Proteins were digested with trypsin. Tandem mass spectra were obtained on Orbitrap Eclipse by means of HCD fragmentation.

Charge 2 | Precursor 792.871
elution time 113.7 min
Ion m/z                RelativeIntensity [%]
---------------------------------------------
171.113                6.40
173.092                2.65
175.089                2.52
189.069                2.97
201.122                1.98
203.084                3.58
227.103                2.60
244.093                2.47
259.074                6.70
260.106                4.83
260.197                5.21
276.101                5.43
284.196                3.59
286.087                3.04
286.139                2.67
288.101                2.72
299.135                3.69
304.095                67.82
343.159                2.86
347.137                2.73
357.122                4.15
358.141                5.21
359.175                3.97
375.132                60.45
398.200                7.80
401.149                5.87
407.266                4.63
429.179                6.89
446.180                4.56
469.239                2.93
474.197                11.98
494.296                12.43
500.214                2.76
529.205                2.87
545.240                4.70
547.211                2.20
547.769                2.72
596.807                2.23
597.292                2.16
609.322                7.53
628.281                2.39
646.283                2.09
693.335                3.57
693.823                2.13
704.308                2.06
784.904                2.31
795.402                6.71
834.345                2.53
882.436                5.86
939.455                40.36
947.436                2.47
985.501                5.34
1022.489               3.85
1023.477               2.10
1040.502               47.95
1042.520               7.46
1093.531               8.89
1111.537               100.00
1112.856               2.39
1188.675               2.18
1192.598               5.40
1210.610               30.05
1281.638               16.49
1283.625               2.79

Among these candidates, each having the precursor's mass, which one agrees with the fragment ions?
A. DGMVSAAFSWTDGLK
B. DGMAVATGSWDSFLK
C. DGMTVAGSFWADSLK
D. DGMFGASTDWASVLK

Candidate B, DGMAVATGSWDSFLK. Matched b and y fragment ions: 3 for A, 16 for B, 3 for C and 3 for D.

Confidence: secure
Peak assignments: int AV 171.113 | int AT 173.092 | int MA-CO 175.089 | int GM 189.069 | int MA 203.084 | int GMA 260.106 | y2+ 260.197 | a3+ 276.101 | b3-H2O+ 286.087 | b3+ 304.095 | a4+ 347.137 | b4-H2O+ 357.122 | int GMAV 359.175 | b4+ 375.132 | y3+ 407.266 | b5+ 474.197 | y4+ 494.296 | b6+ 545.240 | y11-H2O++ 596.807 | y11-NH3++ 597.292 | y5+ 609.322 | b7-H2O+ 628.281 | b7+ 646.283 | y6+ 795.402 | y7+ 882.436 | y8+ 939.455 | y9-H2O+ 1022.489 | y9-NH3+ 1023.477 | y9+ 1040.502 | y10-H2O+ 1093.531 | y10+ 1111.537 | y11-H2O+ 1192.598 | y11+ 1210.610 | y12+ 1281.638